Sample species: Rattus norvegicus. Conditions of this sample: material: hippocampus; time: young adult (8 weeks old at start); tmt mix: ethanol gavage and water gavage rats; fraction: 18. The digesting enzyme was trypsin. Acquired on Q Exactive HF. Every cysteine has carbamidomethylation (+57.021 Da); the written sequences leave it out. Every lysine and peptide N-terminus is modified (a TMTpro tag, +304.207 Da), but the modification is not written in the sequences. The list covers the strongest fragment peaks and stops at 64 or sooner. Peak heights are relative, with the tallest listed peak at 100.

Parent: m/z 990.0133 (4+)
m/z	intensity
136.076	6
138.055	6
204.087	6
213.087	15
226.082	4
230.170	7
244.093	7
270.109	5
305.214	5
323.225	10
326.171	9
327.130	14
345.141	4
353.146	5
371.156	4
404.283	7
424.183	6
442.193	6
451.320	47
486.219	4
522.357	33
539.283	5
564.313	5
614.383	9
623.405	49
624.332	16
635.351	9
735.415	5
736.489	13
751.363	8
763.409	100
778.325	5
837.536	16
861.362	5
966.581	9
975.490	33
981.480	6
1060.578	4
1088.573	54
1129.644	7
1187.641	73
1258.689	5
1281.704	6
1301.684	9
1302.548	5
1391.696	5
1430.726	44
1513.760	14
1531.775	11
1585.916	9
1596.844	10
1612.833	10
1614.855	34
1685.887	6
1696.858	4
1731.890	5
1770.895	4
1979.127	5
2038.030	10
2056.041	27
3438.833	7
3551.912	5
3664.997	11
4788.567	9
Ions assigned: b(4) (763.41), b(8) (1187.64), b(7) (1088.57), y(3) (623.41), y(1) (451.32), b(10) (1430.73), y(12) (1614.86), b(6) (975.49), y(2) (522.36), y(17) (2056.04), y(5) (837.54), int PD (213.09), int NET-H2O (327.13), b(11)-H2O (1513.76), y(4) (736.49), b(11) (1531.78), y(17)-H2O (2038.03), y(12)-H2O (1596.84), b(12)-H2O (1612.83), y(6) (966.58), b(3) (635.35), int PDL (326.17), b(9) (1301.68), b(1) (404.28), y(7) (1129.64), int NE (244.09), int PDGTA (442.19), y(13) (1685.89), imm. Y (136.08), b(2) (564.31), whole tag (305.21), int PDLVN (539.28), int PDG (270.11), y(8) (1258.69), a(4) (735.42), b(13) (1731.89), int PDGT (371.16), a(7) (1060.58), b(14)-H2O (1770.90), int PTGTE (486.22), int NE-H2O (226.08), int NET (345.14)
ID: VCAQPDLVNETVTGLPDGTAPTGTEYETLTAK (near certain, 99%)
PTMs: only the fixed ones | Precursor error: +0.5 ppm | Intensity explained: 83% | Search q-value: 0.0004 | Protein match: Kinesin-like protein KIF21B (Kif21b, F1M5N7) | Location: 238-269 | Protein's organism: Rattus norvegicus | Precursor neutral mass: 3956.024 Da